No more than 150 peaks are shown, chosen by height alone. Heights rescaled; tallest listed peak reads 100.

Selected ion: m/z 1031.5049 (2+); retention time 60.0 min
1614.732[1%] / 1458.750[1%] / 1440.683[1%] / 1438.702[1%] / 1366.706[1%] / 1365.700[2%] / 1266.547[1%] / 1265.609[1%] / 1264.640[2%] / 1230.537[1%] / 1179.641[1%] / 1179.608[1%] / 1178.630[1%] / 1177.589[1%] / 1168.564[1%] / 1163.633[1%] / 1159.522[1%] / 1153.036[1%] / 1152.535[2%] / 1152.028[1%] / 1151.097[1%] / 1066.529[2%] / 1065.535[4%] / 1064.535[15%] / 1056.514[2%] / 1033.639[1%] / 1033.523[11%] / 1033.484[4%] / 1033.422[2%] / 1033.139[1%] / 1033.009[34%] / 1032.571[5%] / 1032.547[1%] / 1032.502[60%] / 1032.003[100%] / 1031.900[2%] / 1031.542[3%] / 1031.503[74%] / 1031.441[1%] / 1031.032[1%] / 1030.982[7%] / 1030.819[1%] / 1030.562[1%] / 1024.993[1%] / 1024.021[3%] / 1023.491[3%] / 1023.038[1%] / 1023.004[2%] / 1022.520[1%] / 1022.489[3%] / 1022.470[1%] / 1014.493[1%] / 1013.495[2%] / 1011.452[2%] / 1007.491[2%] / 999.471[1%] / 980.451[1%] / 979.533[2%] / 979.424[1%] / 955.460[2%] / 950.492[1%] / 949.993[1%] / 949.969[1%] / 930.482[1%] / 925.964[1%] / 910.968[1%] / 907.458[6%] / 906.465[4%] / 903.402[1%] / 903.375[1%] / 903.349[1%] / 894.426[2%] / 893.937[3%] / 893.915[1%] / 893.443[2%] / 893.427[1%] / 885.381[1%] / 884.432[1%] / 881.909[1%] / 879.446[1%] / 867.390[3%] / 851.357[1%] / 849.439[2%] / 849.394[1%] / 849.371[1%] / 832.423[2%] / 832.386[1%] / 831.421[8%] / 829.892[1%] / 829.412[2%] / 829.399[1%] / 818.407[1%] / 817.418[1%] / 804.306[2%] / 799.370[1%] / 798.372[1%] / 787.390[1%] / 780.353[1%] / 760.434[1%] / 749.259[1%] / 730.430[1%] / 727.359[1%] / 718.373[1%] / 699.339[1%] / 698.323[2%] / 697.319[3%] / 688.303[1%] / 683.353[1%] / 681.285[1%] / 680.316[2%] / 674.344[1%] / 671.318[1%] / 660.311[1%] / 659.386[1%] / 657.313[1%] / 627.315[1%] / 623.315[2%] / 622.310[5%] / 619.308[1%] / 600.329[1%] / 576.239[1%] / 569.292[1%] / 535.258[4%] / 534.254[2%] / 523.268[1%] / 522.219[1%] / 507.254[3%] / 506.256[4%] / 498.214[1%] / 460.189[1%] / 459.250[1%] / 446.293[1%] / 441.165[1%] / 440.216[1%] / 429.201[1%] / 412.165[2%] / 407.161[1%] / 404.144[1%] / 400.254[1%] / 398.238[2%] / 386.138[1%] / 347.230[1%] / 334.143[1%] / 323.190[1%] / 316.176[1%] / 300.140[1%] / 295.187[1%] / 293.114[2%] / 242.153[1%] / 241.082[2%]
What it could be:
  YLQEYTSLGTGGGIYHFR - 0.99
Modifications: none
Elemental formula: C95H136N24O28
Explained intensity: 64%
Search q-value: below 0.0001
Residues the ladder does not order: G12-I14, H16-R18
Peak annotations: y3+ at 459.25, int. QEYT at 522.22, b4+ at 534.25, y4+ at 622.31, y4+ isotope at 623.32, y13-H2O++ at 674.34, y13++ at 683.35, b5+ at 697.32, b5+ isotope at 698.32, y5-NH3+ at 718.37, b6-H2O+ at 780.35, b6+ at 798.37, y15++ at 829.40, y7+ at 849.44, b7-H2O+ at 867.39, y16-H2O++ at 884.43, b7+ at 885.38, y16++ at 893.43, y8+ at 906.47, y17++ at 949.97, y9+ at 1007.49, precursor-H2O++ at 1022.49, precursor-NH3++ at 1023.00, precursor++ at 1031.50, precursor++ isotope at 1032.00, precursor++ 2nd isotope at 1032.50, precursor++ 3rd isotope at 1033.01, y10+ at 1064.54, y10+ isotope at 1065.54, y10+ 2nd isotope at 1066.53, y11+ at 1177.59, y12+ at 1264.64, y13+ at 1365.70, y13+ isotope at 1366.71, b14+ at 1440.68

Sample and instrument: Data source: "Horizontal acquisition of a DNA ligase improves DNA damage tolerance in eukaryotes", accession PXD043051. Species sampled: Adineta vaga. Conditions of this sample: material: whole animal soluble protein extract. For digestion, trypsin was used. Analysis was carried out on timsTOF Pro.